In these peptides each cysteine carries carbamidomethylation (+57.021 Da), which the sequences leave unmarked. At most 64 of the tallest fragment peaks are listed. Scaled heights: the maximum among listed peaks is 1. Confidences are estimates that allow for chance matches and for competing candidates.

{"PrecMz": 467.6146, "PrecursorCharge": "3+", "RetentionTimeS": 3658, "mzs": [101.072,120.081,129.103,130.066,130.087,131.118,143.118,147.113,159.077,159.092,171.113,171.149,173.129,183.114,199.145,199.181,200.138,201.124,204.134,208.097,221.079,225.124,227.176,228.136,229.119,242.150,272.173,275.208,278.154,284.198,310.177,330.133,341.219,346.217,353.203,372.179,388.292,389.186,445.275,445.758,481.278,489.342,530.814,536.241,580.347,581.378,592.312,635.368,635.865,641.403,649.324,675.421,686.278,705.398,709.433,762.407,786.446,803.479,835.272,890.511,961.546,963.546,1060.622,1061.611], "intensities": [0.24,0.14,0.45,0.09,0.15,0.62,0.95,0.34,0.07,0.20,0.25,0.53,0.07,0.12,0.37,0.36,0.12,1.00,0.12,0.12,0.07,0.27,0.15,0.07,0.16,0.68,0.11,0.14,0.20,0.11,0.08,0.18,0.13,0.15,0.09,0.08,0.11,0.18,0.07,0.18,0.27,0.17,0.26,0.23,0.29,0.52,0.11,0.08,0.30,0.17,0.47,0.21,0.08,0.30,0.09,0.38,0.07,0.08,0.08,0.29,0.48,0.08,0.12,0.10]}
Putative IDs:
1. LQVVASQWTLKK, probability 0.99
Modifications: none
Molecular formula: C65H109N17O17
Precursor mass error: +2.3 ppm
Explained intensity: 37%
Residues whose order the peaks leave open: L1-Q2
Annotated peaks: 147.11 = y1, 275.21 = y2, 388.29 = y3, 489.34 = y4, 675.42 = y5, 803.48 = y6, 890.51 = y7, 445.76 = y7^2, 961.55 = y8, 481.28 = y8^2, 1060.62 = y9, 530.81 = y9^2, 580.35 = y10^2, 242.15 = b2, 341.22 = b3, 129.10 = y1-H2O, 130.09 = y1-NH3, 786.45 = y6-NH3, 635.37 = y11-H2O^2, 635.87 = y11-NH3^2, 225.12 = b2-NH3, 101.07 = imm. Q, 159.09 = imm. W

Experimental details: Origin (species): Homo sapiens. Sample conditions: treatment: SP1 motif DNA; method: label-free; digestion: trypsin and LysC. Cleavage enzyme: trypsin. Which fragmentation method? HCD.